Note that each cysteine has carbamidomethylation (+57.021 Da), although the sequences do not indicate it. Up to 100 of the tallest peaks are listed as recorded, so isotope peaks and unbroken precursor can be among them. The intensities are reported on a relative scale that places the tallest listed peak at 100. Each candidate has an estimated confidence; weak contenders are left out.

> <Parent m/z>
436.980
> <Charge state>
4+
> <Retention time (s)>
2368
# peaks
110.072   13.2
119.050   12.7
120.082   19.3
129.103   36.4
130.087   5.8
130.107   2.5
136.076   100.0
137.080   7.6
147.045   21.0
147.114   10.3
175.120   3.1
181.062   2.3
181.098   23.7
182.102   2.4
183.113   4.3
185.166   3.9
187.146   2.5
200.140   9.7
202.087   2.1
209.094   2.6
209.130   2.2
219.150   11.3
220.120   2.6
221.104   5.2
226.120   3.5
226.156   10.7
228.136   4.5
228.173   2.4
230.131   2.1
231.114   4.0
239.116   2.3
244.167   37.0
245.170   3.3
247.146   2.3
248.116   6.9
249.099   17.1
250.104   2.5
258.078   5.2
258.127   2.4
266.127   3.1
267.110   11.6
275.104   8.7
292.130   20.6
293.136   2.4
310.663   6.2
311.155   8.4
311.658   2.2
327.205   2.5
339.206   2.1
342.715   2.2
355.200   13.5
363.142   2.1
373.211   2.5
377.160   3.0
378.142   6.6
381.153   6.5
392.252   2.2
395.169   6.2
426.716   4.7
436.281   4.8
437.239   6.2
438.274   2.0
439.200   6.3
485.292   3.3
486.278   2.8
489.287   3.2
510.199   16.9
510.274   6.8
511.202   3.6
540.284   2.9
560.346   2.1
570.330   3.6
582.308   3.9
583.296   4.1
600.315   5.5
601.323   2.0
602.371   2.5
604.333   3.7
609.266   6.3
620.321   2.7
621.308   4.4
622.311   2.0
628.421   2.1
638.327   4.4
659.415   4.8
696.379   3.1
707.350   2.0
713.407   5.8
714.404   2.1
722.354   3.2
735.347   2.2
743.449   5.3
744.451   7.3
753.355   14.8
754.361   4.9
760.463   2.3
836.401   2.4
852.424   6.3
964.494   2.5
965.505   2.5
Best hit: YQFVKNLVDQHEPK (probable)
Calculated mass: 1743.8944 Da; Share of listed intensity explained: 69%; Protein match: Small RNA 2'-O-methyltransferase (HENMT1, Q5T8I9)
Annotated peaks: 110.072 H immonium, 120.082 F immonium, 129.103 y1-H2O, 130.087 y1-NH3, 130.107 y1-H2O 13C, 136.076 Y immonium, 137.080 Y immonium 13C, 147.114 y1, 200.140 internal NL-CO, 219.150 internal FV-CO, 226.156 y2-H2O, 228.136 internal NL, 228.173 internal VK, 239.116 internal HE-CO, 244.167 y2, 245.170 y2 13C, 247.146 internal FV, 249.099 internal HE-H2O, 250.104 internal HE-H2O 13C, 266.127 internal QH, 267.110 internal HE, 275.104 b2-NH3, 292.130 b2, 293.136 b2 13C, 310.663 y5-H2O++, 311.155 y5-NH3++, 311.658 y5-NH3++ 13C, 327.205 internal NLV, 355.200 y3-H2O, 373.211 y3, 377.160 internal QHE-H2O, 381.153 internal DQH, 395.169 internal QHE, 426.716 y7++, 439.200 b3, 489.287 internal FVKN, 510.199 internal DQHE, 510.274 y4, 511.202 internal DQHE 13C, 540.284 y9++, 582.308 p+++, 604.333 y10++, 620.321 y5-H2O, 621.308 y5-NH3, 622.311 y5-NH3 13C, 638.327 y5, 735.347 y6-H2O, 753.355 y6, 754.361 y6 13C, 852.424 y7

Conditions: The material is from Homo sapiens. enzyme=trypsin. Fragmentation used: HCD.